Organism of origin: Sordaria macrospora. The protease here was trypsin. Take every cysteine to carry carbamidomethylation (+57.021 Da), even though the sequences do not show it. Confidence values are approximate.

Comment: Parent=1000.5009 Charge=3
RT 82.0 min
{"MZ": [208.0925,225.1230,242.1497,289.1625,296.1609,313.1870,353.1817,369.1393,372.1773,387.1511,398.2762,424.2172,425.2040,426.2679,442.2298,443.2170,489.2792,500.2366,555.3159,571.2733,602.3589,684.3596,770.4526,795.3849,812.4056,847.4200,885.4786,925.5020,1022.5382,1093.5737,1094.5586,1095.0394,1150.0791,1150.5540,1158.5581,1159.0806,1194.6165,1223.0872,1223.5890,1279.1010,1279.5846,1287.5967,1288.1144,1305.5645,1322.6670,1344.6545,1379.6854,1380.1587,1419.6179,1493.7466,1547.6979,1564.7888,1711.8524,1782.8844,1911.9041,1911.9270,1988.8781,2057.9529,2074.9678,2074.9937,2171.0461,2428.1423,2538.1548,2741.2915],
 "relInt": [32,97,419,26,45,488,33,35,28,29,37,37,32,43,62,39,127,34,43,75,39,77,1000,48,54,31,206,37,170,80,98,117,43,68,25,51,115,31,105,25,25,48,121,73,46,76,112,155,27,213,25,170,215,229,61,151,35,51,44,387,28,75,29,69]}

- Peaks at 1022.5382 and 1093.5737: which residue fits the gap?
  Spacing 71.0355 -> alanine (A), residue mass 71.0371.

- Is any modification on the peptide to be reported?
  None.

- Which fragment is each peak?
  225.1230 = b2-NH3, 242.1497 = b2, 289.1625 = y2, 296.1609 = b3-NH3, 313.1870 = b3, 369.1393 = internal EEQ-H2O, 372.1773 = internal LEE, 387.1511 = internal EEQ, 398.2762 = a4, 426.2679 = b4, 442.2298 = internal QALE, 443.2170 = internal ALEE, 489.2792 = y4, 500.2366 = internal LEEQ, 555.3159 = b5, 602.3589 = y5, 684.3596 = b6, 770.4526 = y7, 795.3849 = b7-NH3, 812.4056 = b7, 847.4200 = y16-H2O++, 885.4786 = y8, 925.5020 = b8, 1022.5382 = y9, 1093.5737 = y10, 1094.5586 = y20++, 1150.0791 = y21-NH3++, 1158.5581 = y21++, 1194.6165 = y11, 1223.0872 = y22++, 1279.1010 = y23-NH3++, 1287.5967 = y23++, 1322.6670 = y12, 1379.6854 = y13, 1493.7466 = y14, 1564.7888 = y15, 1711.8524 = y16, 1782.8844 = y17, 1911.9270 = y18, 2057.9529 = y19-NH3, 2074.9937 = y19, 2171.0461 = y20-NH3, 2428.1423 = y22-NH3, 2741.2915 = y25-NH3

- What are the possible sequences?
  IQALEEQLYEAFANGQTAHDPALSLNR
Reliability: near certain, 99%

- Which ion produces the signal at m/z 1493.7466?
  Identity of m/z 1493.7466: y14 - the last 14 residues (NGQTAHDPALSLNR), charge 1+.